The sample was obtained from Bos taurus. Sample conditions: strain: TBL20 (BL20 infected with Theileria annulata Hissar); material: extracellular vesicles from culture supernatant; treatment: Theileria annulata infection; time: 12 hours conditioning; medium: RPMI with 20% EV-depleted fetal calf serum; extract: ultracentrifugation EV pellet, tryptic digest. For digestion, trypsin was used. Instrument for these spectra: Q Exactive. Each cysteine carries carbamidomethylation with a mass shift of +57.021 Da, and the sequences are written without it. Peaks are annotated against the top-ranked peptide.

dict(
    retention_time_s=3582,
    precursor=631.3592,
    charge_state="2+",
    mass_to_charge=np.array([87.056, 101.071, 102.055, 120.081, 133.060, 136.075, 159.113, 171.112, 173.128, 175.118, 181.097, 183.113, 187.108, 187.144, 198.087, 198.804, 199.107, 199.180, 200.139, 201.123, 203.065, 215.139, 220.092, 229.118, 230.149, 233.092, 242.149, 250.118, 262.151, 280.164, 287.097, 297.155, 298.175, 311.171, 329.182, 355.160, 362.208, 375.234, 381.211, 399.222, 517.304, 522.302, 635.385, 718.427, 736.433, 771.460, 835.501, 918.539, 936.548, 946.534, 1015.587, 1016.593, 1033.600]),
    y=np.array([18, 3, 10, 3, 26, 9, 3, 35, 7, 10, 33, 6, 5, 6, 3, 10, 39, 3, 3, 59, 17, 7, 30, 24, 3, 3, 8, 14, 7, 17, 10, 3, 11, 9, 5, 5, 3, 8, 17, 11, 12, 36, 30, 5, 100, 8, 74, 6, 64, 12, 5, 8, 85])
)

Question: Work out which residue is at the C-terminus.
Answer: R, arginine.

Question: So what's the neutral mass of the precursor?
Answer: With 1.00728 as the proton mass, (m/z − 1.00728) × 2 = 1260.704 Da.

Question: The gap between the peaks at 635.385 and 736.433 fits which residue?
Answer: Taking the difference yields 101.048, in agreement with threonine (T), residue mass 101.048.

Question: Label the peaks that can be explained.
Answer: Imm-E (102.055), Imm-F (120.081), internal PT-28 (171.112), y1 (175.118), internal PT-18 (181.097), internal TI-28 (187.144), internal PT (199.107), a2 (201.123), internal TI (215.139), b2 (229.118), y2 (262.151), a3 (298.175), internal TIF (362.208), y3 (375.234), internal PTVT (399.222), y9^2+ (517.304), y4 (522.302), y5 (635.385), y6-18 (718.427), y6 (736.433), y7 (835.501), y8-18 (918.539), y8 (936.548), y9-18 (1015.587), y9 (1033.600)

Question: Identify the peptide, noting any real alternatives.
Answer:
* VEPTVTIFLSR - 99%